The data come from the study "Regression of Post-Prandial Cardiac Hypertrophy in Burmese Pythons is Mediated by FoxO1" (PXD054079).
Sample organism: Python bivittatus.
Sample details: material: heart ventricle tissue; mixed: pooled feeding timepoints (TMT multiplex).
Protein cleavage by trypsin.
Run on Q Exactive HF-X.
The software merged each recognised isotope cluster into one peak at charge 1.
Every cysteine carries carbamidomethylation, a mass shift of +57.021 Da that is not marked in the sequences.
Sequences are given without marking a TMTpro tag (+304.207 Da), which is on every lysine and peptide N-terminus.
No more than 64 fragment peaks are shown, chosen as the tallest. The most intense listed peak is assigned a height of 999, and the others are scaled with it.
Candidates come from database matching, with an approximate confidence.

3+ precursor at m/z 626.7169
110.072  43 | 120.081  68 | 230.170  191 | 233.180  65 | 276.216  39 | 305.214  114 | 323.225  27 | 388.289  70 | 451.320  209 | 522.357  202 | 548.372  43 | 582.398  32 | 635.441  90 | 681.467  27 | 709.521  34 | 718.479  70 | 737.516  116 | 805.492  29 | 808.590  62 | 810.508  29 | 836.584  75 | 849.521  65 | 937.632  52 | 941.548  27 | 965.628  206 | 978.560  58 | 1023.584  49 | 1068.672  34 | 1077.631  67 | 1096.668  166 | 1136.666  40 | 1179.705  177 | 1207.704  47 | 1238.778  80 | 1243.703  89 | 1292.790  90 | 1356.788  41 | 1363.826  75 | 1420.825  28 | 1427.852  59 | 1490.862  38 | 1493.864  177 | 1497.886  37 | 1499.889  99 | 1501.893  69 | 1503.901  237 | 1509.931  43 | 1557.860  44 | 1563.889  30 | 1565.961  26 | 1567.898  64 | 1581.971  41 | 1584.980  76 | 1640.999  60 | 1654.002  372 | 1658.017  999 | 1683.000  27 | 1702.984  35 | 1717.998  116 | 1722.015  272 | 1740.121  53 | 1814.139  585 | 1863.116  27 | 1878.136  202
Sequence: KVEMM(ox)IAK
Assignment confidence: 95%
PTMs: oxidation on M5 | Molecular formula: C65[13C]21H151N13[15N]6O21S2 | Calculated monoisotopic mass: 1877.1300 Da | Precursor error: -0.6 ppm | Cleavages seen: 7 of 7 | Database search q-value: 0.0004 | Taxon: Python bivittatus | Measured neutral mass: 1877.129 Da
Assigned peaks: 305.214 [tag ion], 451.320 [y1], 522.357 [y2], 635.441 [y3], 709.521 [a1], 718.479 [y4-CH4SO], 737.516 [b1], 808.590 [a2], 836.584 [b2], 849.521 [y5-CH4SO], 937.632 [a3], 965.628 [b3], 978.560 [y6-CH4SO], 1068.672 [a4], 1077.631 [y7-CH4SO], 1096.668 [b4], 1179.705 [b5-CH4SO], 1243.703 [b5], 1292.790 [b6-CH4SO], 1356.788 [b6], 1363.826 [b7-CH4SO], 1878.136 [precursor]